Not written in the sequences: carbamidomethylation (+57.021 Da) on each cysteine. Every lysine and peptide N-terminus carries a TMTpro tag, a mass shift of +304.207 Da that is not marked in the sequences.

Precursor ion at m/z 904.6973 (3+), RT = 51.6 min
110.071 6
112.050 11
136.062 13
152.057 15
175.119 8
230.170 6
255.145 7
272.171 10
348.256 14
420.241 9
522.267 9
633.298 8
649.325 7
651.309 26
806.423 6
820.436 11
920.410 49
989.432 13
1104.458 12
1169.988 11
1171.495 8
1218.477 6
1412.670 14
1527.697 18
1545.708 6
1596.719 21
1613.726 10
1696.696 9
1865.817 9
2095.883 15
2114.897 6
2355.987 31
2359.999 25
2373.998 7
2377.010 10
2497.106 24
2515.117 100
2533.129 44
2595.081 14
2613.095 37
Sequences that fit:
1. DLGTEHRS(ph)DDDS(ph)PGDESYPR (prob. 95%)
Modifications: phosphorylation on S8 and phosphorylation on S12
Chemical formula: C98[13C]7H161N29[15N]2O49P2
Calculated monoisotopic mass: 2711.0710 Da
Mass error: -0.3 ppm
Intensity explained: 31%
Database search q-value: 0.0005
Measured neutral mass: 2711.070 Da
Order taken from the database: L2-E5, H6-S12, P13-D15, S17-Y18
Marked peaks:
175.119,y1
272.171,y2
522.267,y4
651.309,y5
920.410,y8
420.241,b1
820.436,b5
255.145,y2-NH3
633.298,y5-H2O
989.432,y9-H3PO4
1104.458,y10-H3PO4
649.325,b9-H3PO4++
1412.670,b10-H3PO4
1527.697,b11-H3PO4
110.071,immonium H

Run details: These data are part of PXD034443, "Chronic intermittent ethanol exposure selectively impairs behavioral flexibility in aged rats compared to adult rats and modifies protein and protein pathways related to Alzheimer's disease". This one is from Rattus norvegicus. Peptides were generated by digestion with trypsin. Instrument of acquisition: Q Exactive HF.